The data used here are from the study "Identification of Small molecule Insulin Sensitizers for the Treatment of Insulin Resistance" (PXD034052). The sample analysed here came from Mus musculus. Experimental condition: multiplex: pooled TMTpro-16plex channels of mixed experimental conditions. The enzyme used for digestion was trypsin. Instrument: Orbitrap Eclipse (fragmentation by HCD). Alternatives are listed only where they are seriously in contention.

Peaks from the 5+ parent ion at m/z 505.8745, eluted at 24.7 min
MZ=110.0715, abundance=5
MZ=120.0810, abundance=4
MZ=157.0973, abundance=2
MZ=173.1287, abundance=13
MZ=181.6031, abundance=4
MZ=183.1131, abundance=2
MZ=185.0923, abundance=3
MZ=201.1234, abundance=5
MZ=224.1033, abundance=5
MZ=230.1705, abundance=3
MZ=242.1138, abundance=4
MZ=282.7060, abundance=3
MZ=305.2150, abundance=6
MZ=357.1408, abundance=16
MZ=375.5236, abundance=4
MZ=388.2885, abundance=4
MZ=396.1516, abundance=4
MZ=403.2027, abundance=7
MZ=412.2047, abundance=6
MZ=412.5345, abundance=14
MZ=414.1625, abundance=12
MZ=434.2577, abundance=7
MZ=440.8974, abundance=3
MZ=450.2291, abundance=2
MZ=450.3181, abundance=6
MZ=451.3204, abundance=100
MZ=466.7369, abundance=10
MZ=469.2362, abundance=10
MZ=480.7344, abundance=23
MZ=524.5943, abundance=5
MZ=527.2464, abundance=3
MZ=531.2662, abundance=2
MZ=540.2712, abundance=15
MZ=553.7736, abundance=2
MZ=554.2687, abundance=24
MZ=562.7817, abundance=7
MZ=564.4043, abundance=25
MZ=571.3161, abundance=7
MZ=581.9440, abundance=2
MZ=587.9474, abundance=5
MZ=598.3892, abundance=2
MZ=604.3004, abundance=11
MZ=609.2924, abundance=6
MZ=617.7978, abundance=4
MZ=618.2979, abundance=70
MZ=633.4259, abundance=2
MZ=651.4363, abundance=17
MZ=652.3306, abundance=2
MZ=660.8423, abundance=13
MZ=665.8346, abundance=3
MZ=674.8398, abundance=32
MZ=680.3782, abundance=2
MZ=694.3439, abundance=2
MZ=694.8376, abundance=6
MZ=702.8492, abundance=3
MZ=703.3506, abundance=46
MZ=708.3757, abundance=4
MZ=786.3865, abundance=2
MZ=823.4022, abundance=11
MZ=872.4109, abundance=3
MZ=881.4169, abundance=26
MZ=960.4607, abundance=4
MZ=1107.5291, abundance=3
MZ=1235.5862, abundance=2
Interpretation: (+304.21)-EHHDHFQIGPSGDISLK(+304.21), very high
Share of listed intensity explained: 82%
Bonds covered: 13 of 16
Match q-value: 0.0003
Protein's organism: Mus musculus
Observed mass: 2524.336 Da
Residues the ladder does not order: P10-D13
Marked peaks: 451.3204 y1 | 618.2979 b7++ | 703.3506 b9++ | 674.8398 b8++ | 881.4169 b13++ | 564.4043 y2 | 554.2687 b6++ | 480.7344 b5++ | 651.4363 y3 | 357.1408 int(PSGD) | 412.5345 b7+++ | 173.1287 int(IS-CO) | 823.4022 b4 | 469.2362 b9+++ | 571.3161 b2 | 403.2027 b4-H2O++ | 434.2577 b1 | 305.2150 cleaved tag | 412.2047 b4++ | 609.2924 b7-H2O++ | 694.8376 b9-NH3++ | 587.9474 b13+++ | 201.1234 int(IS) | 110.0715 imm H | 224.1033 int(GPS-H2O) | 708.3757 b3 | 242.1138 int(GPS) | 960.4607 b5 | 120.0810 imm F | 282.7060 y2++ | 665.8346 b8-H2O++ | 1107.5291 b6 | 872.4109 b13-H2O++ | 185.0923 int(PS) | 786.3865 b11-H2O++ | 1235.5862 b7 | 694.3439 b9-H2O++ | 450.2291 b8+++ | 183.1131 int(IS-H2O) | 680.3782 a3 | 157.0973 int(PS-CO) | 633.4259 y3-H2O